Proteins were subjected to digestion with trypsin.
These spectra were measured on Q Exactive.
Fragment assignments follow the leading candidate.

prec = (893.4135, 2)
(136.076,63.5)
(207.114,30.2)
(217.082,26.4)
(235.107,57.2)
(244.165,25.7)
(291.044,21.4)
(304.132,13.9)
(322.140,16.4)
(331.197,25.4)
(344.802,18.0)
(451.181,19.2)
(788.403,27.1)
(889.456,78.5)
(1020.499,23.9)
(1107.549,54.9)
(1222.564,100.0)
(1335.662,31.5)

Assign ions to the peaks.
mz,ion
136.08,imm(Y)
207.11,a2
217.08,int(SE)
235.11,b2
244.17,y2
304.13,b3-H2O
322.14,b3
331.20,y3
451.18,b4
788.40,y8
889.46,y9
1020.50,y10
1222.56,y12
1335.66,y13

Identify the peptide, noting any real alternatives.
YASELDSMTGTGIESPK
Confidence in the match: 99%
Runners-up: n/a

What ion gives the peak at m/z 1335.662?
For m/z 1335.662, the assignment is y13: the last 13 residues (LDSMTGTGIESPK), charge 1+.

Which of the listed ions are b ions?
b2, b3 and b4.